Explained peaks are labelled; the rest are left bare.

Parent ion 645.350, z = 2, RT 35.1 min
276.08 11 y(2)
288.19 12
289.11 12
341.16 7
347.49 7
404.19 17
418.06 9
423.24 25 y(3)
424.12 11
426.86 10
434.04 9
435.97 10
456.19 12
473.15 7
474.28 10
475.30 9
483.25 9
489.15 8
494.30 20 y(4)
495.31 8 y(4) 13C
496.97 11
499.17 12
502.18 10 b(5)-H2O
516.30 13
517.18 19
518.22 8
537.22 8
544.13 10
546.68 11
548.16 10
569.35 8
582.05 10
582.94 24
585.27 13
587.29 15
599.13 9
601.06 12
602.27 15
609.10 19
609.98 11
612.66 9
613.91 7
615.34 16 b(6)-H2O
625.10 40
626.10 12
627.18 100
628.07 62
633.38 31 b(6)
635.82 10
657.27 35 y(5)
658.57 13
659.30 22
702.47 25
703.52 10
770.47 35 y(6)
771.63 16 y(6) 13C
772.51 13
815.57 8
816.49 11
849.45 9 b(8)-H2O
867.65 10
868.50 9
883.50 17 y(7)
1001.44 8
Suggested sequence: TAAYLLYAFTR
Chance of being right: 0.99
Modifications: none
Calculated mass: 1288.6816 Da
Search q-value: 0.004
Protein match: Arginine--tRNA ligase, cytoplasmic (RARS1, P54136)
Location: 530-540
Species: Homo sapiens
Measured neutral mass: 1288.685 Da

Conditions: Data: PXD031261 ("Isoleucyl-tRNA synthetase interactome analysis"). The sample analysed here came from Homo sapiens. Experimental condition: strain: HEK293T; material: cells (anti-Flag affinity purification eluate); treatment: bait: Flag-tagged IARS1 construct; extract: anti-Flag immunoprecipitation, in-gel trypsin digest. The protease here was trypsin. The experiment used Orbitrap Fusion Lumos as its mass spectrometer. MS2 resolution: low (0.5 m/z tolerance).